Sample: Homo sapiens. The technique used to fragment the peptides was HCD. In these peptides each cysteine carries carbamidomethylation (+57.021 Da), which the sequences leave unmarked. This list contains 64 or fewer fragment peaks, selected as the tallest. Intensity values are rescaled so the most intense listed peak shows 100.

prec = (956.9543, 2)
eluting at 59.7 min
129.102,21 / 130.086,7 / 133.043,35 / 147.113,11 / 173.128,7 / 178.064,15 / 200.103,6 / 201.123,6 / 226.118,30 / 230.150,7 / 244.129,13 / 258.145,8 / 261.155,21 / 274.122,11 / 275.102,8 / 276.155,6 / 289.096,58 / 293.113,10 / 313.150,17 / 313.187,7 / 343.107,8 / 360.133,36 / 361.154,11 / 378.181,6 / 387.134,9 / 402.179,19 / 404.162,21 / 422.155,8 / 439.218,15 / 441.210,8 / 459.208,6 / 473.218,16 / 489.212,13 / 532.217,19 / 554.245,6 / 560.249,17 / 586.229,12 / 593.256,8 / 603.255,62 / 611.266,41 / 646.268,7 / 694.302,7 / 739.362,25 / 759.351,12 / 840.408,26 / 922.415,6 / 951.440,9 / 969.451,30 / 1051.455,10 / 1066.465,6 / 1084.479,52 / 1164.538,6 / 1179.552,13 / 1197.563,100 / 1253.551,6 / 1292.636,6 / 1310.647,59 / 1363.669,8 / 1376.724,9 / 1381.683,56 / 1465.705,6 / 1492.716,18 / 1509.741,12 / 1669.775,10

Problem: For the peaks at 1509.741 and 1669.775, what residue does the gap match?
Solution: The residue mass of cysteine (C) with carbamidomethylation is 160.031, which matches the gap of 160.034.

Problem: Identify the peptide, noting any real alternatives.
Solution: (carb)-SLCQAILDETKGDYEK, 99%

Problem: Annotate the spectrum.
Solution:
129.10,y(1)-H2O
130.09,y(1)-NH3
133.04,C(cam) immonium
147.11,y(1)
200.10,int QA
226.12,b(2)-H2O
230.15,int TK
244.13,b(2)
258.15,y(2)-H2O
274.12,int LC
275.10,int YE-H2O
276.16,y(2)
289.10,int CQ
293.11,int YE
313.19,int QAI
360.13,int CQA
402.18,int LCQ
404.16,b(3)
439.22,y(3)
459.21,int LDET
473.22,int LCQA
532.22,b(4)
554.25,y(4)
586.23,b(5)-NH3
593.26,y(5)-H2O
603.26,b(5)
611.27,y(5)
739.36,y(6)
840.41,y(7)
951.44,y(8)-H2O
969.45,y(8)
1066.47,y(9)-H2O
1084.48,y(9)
1179.55,y(10)-H2O
1197.56,y(10)
1292.64,y(11)-H2O
1310.65,y(11)
1363.67,y(12)-H2O
1381.68,y(12)
1492.72,y(13)-NH3
1509.74,y(13)
1669.78,y(14)